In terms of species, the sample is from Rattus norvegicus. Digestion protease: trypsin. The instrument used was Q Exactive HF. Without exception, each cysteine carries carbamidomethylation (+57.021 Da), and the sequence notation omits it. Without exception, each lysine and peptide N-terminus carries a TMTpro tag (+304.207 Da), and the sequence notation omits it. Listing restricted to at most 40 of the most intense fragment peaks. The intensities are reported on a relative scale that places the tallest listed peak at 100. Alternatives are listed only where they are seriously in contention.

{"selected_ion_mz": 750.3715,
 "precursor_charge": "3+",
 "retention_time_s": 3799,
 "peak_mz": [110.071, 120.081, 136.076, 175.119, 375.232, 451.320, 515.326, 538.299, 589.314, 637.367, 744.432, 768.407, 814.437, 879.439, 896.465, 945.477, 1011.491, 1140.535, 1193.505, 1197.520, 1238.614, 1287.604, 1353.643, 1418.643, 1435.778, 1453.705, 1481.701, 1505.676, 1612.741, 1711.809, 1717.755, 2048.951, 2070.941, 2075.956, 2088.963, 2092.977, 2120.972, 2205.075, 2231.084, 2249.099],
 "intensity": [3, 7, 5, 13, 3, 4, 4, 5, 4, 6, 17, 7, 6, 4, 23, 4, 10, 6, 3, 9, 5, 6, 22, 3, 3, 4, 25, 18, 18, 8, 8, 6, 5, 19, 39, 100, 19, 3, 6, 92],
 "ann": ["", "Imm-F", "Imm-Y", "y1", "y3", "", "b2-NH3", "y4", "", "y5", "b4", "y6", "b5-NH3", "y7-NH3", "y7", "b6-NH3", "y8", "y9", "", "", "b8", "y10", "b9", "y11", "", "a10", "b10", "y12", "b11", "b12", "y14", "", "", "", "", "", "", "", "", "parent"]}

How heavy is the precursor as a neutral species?
Result 2248.093 Da; calc: (m/z − 1.00728) × 3.

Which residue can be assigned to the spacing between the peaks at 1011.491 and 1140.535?
They sit 129.044 apart, and that matches glutamate (E) (residue mass 129.043).

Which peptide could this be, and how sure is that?
ARPDSMFEDQMVYTVR
Est. probability: 99%

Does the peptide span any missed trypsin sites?
No missed cleavages.